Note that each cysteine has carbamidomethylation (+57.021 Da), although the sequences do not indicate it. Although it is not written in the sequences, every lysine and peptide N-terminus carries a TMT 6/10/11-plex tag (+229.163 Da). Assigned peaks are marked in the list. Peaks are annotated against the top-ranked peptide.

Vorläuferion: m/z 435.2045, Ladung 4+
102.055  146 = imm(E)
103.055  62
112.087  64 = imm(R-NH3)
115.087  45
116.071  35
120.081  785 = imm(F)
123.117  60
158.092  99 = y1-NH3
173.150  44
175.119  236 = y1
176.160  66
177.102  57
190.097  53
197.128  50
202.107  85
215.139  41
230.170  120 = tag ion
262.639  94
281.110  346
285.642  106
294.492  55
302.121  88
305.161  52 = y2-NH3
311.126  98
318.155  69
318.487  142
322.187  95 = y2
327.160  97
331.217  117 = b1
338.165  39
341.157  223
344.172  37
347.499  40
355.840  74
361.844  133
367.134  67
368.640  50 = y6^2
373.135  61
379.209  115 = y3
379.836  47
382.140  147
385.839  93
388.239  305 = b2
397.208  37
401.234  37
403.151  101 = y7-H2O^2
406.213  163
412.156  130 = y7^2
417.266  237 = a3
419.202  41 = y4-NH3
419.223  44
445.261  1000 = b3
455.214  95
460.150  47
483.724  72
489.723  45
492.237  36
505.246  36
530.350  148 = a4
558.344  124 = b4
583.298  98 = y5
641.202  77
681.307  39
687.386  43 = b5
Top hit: TGGLEIDSDFGGFR + a calcium ion in place of two protons (+37.947 Da) (site open)
Probability: 90%

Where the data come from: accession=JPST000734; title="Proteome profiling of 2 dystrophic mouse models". Biological source: Mus musculus. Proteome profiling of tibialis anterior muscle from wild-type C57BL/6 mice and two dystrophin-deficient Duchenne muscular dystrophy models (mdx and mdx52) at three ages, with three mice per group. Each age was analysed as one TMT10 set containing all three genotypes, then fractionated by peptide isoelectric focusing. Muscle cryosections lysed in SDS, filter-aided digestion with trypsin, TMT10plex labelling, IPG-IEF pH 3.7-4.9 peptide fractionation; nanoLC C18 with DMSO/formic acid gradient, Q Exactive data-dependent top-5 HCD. The digestion used trypsin. For these measurements the instrument was Q Exactive and fragmentation was done by HCD.